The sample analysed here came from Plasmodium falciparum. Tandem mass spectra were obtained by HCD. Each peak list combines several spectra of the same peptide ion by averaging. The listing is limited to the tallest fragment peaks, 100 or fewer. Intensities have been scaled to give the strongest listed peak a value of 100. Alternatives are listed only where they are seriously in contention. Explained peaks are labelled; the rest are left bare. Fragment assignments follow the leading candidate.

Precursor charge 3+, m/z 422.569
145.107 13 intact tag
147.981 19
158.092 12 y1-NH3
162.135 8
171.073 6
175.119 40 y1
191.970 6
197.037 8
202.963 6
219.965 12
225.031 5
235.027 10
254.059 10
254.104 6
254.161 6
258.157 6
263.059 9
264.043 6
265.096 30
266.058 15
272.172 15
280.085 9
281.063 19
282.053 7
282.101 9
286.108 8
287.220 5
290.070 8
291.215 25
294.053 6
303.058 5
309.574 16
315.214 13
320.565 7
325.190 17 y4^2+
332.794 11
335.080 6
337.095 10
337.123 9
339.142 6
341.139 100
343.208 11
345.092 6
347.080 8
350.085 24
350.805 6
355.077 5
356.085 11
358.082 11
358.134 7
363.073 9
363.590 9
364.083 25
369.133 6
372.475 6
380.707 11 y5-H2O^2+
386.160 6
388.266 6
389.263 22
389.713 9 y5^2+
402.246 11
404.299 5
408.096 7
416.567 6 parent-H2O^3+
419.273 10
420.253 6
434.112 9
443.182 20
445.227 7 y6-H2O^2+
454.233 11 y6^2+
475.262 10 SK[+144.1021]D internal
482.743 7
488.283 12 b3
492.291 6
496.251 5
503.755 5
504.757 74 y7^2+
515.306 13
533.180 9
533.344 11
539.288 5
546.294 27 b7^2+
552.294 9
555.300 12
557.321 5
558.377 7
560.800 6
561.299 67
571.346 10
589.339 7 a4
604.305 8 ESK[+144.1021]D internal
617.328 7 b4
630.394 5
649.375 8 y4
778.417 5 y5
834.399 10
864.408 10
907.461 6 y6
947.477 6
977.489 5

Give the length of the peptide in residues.
A total of 8 residues.

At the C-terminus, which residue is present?
R, arginine.

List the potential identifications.
[+144.1021]-ITEESK[+144.1021]DR - 99%

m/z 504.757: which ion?
The ion y7^2+ gives the peak at m/z 504.757; it corresponds to the last 7 residues (TEESKDR), charge 2+.

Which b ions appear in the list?
b3, b4 and b7.